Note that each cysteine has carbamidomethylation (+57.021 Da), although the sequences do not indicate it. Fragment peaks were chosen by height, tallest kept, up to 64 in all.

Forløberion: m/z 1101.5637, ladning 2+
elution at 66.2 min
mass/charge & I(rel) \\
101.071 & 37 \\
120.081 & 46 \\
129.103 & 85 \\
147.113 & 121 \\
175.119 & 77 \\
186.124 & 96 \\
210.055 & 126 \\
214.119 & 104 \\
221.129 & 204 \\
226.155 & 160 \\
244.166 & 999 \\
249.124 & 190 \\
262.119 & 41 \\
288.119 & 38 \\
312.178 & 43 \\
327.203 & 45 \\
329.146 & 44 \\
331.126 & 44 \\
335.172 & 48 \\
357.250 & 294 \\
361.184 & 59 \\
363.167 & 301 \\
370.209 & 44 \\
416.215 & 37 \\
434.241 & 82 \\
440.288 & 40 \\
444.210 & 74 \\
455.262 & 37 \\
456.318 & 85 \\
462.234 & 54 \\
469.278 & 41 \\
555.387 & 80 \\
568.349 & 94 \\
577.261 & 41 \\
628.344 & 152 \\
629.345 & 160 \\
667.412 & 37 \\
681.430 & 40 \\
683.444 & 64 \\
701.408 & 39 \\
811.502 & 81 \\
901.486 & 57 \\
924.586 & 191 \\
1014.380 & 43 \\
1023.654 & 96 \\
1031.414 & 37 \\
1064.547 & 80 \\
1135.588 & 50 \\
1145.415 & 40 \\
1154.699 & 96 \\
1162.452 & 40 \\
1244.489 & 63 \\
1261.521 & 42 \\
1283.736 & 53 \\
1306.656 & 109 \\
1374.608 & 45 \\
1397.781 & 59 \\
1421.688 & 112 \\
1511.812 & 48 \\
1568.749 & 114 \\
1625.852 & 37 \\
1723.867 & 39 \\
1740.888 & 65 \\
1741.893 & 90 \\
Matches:
1. TFNVDNNNEMVLQQVVIPK: 99%
PTMs: none
Precursor mass error: -1.0 ppm
From protein: CD109 antigen (LOC116299474, A0A6P8I7L3)
Residues: 1256-1274
Measured neutral mass: 2201.113 Da
Residues the ladder does not order: T1-F2
Peak labels: 244.166 (y2) | 363.167 (b3) | 357.250 (y3) | 221.129 (a2) | 924.586 (y8) | 249.124 (b2) | 226.155 (y2-H2O) | 147.113 (y1) | 214.119 (int. NV) | 1023.654 (y9) | 186.124 (int. NV-CO) | 1154.699 (y10) | 1741.893 (y15 isotope) | 456.318 (y4) | 129.103 (y1-H2O) | 434.241 (a4) | 811.502 (y7) | 555.387 (y5) | 1740.888 (y15) | 683.444 (y6) | 1397.781 (y12) | 361.184 (int. FNV) | 462.234 (b4) | 1283.736 (y11) | 335.172 (a3) | 1511.812 (y13) | 120.081 (imm F) | 1374.608 (b12-NH3) | 327.203 (int. QVV) | 329.146 (int. NVD) | 370.209 (int. LQQ) | 1261.521 (b11-NH3) | 469.278 (int. VLQQ) | 262.119 (int. FN) | 577.261 (b5) | 1162.452 (b10-NH3) | 440.288 (int. QVVI) | 1723.867 (y15-NH3) | 455.262 (int. QQVV) | 1031.414 (b9-NH3) | 101.071 (imm Q) | 1625.852 (y14)

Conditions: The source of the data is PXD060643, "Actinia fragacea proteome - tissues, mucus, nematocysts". The biological material was derived from Actinia fragacea. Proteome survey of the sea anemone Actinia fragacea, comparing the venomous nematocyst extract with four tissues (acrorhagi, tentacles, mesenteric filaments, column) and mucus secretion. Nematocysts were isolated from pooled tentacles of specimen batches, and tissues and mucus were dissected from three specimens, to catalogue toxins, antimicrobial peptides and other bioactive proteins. The sample: extract: SDT buffer protein extract, trypsin digest. The protease used was trypsin. MS instrument: Q Exactive HF | fragmentation: HCD.